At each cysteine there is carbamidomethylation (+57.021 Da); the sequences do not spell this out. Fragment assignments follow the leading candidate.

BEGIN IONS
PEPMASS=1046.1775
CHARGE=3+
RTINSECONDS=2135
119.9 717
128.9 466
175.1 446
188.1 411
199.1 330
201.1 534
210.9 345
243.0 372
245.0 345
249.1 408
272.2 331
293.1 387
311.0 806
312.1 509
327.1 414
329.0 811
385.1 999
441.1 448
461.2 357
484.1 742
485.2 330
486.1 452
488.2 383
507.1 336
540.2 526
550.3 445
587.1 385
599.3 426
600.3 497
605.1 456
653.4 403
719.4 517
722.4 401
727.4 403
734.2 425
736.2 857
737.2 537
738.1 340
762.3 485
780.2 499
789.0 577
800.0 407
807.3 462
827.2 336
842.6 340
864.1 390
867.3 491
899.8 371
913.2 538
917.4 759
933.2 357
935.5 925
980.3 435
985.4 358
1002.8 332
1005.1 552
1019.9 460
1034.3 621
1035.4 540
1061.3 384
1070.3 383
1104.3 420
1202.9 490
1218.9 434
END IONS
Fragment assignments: 119.9 Imm-F; 175.1 y1; 329.0 b3; 385.1 y3; 484.1 y4; 485.2 y4 M+1; 599.3 y5; 605.1 b5; 734.2 b6; 736.2 y6; 807.3 y7; 1034.3 y9
What it could be:
1. QSLEFETYEQFCLWQIVQAHDVPLR (near certain, 99%)
Calculated mass: 3135.5124 Da
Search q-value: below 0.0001
Taxon: Drosophila melanogaster
Precursor neutral mass: 3135.511 Da
Residues whose order the peaks leave open: Q1-L3, E4-F5, T7-I16, V17-Q18, P23-L24

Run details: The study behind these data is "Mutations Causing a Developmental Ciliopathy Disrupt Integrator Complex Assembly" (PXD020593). Species in the dataset: Drosophila melanogaster and Homo sapiens. Experimental condition: strain: S2. Digestion enzyme: trypsin. Instrument used: Orbitrap Fusion. Low-resolution MS/MS; allow 0.5 m/z on fragment masses.